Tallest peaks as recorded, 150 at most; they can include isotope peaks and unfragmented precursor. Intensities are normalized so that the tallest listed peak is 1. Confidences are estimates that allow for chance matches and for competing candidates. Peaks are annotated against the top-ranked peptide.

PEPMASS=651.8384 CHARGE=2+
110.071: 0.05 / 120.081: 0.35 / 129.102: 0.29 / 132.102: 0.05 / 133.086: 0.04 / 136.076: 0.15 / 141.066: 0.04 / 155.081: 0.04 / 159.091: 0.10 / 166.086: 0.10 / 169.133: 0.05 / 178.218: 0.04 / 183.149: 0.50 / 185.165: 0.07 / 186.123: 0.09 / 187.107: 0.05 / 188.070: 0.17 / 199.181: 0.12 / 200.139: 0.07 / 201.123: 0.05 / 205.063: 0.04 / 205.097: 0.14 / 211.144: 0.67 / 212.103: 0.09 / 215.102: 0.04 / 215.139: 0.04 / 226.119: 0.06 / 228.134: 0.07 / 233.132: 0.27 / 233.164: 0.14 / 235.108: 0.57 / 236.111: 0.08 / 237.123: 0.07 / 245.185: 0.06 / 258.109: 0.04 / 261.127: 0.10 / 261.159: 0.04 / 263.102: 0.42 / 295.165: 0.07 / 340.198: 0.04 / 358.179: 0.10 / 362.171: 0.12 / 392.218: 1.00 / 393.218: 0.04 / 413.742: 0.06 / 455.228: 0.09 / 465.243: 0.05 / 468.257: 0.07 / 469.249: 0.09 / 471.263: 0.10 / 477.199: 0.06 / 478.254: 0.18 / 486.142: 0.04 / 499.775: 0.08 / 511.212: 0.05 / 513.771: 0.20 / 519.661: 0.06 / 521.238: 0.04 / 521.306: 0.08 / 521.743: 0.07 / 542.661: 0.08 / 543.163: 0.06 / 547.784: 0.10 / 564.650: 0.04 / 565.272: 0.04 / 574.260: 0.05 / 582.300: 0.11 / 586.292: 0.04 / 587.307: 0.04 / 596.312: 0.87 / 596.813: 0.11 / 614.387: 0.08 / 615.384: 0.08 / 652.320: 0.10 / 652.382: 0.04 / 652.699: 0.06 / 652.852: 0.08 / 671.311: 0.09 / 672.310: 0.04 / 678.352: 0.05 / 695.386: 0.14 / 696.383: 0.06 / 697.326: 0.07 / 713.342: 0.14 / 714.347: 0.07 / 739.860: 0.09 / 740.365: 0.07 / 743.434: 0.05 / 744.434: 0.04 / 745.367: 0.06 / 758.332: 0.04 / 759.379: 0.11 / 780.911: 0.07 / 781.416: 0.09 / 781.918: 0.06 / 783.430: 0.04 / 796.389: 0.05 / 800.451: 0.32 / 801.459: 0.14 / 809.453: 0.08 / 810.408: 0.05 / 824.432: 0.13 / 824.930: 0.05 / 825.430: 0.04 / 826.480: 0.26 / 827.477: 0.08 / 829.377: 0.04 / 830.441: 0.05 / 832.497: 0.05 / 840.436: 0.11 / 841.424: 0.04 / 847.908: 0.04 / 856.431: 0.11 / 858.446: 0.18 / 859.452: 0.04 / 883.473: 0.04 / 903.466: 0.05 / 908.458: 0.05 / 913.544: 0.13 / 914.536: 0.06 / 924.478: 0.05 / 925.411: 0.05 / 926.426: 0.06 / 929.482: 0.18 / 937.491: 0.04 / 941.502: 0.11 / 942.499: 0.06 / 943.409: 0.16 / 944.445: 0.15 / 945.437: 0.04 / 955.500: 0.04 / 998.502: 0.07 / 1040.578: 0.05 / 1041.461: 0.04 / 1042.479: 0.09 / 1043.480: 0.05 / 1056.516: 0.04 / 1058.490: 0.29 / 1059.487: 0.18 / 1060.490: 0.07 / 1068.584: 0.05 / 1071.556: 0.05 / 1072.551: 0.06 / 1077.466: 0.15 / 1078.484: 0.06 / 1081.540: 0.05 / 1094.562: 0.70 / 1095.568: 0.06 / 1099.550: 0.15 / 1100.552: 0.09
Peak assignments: 132.102 (y1), 245.185 (y2), 615.384 (y5), 826.480 (y7), 413.742 (y7 2+), 941.502 (y8), 471.263 (y8 2+), 1040.578 (y9), 263.102 (b2), 362.171 (b3), 477.199 (b4), 944.445 (b8), 1058.490 (b9), 586.292 (b10 2+), 809.453 (y7-NH3), 924.478 (y8-NH3), 926.426 (b8-H2O), 1041.461 (b9-NH3), 521.238 (b9-NH3 2+), 235.108 (a2), 340.198 (internal-PNK), 455.228 (internal-DPNK), 468.257 (internal-PNKQ), 582.300 (internal-PNKQN), 695.386 (internal-PNKQNL), 120.081 (imm. F), 236.111 (a2 isotope), 696.383 (internal-PNKQNL isotope), 827.477 (y7 isotope), 942.499 (y8 isotope), 1059.487 (b9 isotope), 1060.490 (b9 2nd isotope)
Sequences that fit: {"DFVDPNKQNLI": "99%"}
Chemical formula: C58H91N15O19; Matched intensity: 24%; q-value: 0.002; Neutral mass: 1301.662 Da; Residues the ladder does not order: D1-F2, P5-N6, K7-Q8

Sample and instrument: Species sampled: Homo sapiens. The study maps HLA class I peptides presented by primary hepatocytes isolated from liver tissue of patients with HBV infection and/or hepatocellular carcinoma, to find HBV-derived and tumour-associated antigen peptides for immunotherapy. Hepatocytes from tumour-free and tumour tissues were isolated without perfusion, HLA-I complexes were immunoprecipitated, and the eluted peptides were identified by LC-MS/MS. Sample conditions: extract: HLA-I bound peptides (immunoprecipitation). These peptides were analyzed without prior protease digestion. Fragmentation by HCD; spectra measured on Orbitrap Fusion Lumos.